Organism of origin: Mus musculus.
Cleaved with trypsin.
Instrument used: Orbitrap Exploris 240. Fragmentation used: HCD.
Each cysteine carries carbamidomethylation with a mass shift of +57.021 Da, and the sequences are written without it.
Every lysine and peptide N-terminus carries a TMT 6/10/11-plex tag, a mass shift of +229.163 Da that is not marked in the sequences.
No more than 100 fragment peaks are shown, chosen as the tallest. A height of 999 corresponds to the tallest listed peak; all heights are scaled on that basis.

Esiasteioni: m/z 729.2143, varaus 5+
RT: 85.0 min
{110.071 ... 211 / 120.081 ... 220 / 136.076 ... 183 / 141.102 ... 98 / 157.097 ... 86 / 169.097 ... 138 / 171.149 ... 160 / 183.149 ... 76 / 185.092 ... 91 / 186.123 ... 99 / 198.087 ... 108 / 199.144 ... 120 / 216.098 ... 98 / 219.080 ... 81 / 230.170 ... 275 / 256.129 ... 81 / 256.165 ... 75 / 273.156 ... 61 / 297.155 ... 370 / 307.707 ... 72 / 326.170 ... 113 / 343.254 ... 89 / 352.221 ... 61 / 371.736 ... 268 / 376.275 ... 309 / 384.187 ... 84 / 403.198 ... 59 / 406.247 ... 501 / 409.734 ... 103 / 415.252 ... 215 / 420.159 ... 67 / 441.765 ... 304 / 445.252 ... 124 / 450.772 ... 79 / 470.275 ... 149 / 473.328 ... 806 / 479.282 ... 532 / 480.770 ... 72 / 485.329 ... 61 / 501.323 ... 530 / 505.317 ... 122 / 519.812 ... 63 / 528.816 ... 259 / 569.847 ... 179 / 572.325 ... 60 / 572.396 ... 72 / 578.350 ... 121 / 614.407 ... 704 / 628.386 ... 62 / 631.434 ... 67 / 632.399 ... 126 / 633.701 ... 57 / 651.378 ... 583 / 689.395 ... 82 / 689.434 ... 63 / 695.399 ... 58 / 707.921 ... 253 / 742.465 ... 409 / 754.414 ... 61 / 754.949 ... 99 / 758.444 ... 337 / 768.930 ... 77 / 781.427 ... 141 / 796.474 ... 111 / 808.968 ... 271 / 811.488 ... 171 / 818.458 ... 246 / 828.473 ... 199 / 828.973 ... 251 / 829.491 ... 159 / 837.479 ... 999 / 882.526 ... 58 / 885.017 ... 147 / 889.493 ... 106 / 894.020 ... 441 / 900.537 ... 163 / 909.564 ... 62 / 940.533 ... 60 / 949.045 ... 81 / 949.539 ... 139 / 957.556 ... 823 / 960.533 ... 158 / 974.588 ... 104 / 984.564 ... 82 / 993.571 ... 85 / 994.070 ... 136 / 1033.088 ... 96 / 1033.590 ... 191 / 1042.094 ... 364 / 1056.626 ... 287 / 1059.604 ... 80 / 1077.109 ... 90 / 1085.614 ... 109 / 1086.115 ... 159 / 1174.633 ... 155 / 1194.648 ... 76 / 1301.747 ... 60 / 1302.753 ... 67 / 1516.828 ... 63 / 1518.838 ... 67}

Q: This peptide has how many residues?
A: The peptide is 28 residues long.

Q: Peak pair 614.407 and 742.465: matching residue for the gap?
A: The gap comes to 128.058. The residue that fits is glutamine (Q), residue mass 128.059.

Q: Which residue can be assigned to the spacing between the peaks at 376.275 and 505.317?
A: Gap 129.042: glutamate (E), residue mass 129.043.

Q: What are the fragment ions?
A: y1 +K (376.275), y2 +E (505.317), y4 +EF (781.427), y5 2+ +K (569.847), y6 +Y (1301.747), y6 2+ (651.378), y7 2+ +I (707.921), y8 2+ +T (758.444), y9 2+ +T (808.968), y10 2+ +G (837.479), y11 2+ +L (894.020), y13 2+ +AQ (993.571), y14 2+ +P (1042.094), y15 2+ +S (1085.614), y17 2+ +SM (1194.648), b1 +I (343.254), b3 +SA (501.323), b4 +L (614.407), b5 +Q (742.465), b6 +S (829.491), b7 +A (900.537), b8 +G (957.556), b9 +V (1056.626), y10-H2O 2+ (828.473), y10-NH3 2+ (828.973), y11-H2O 2+ (885.017), y12-H2O 2+ (949.045), y12-NH3 2+ (949.539), y13-H2O 2+ (984.564), y14-H2O 2+ (1033.088), y14-NH3 2+ (1033.590), b6-H2O (811.488), b7-H2O (882.526), b8-NH3 (940.533), a3 (473.328), internal-PA-CO (141.102), internal-GV (157.097), internal-PA (169.097), internal-VV-CO (171.149), internal-SP (185.092), internal-QS-H2O (198.087), internal-VV (199.144), internal-QS (216.098), internal-SM (219.080), internal-SPA (256.129), internal-GVV (256.165), internal-PAQ (297.155), internal-SPAQ (384.187), imm. F (120.081), imm. Y (136.076), intact tag (230.170), y13 2+ M+1 (994.070), y15 2+ M+1 (1086.115), y6 M+1 (1302.753)

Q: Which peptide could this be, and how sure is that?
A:
- ISALQSAGVVVSMSPAQLGTTIYKEFEK (almost certain)

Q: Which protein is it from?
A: Succinate--CoA ligase [ADP/GDP-forming] subunit alpha, mitochondrial (Suclg1, Q9WUM5), residues 315 to 342.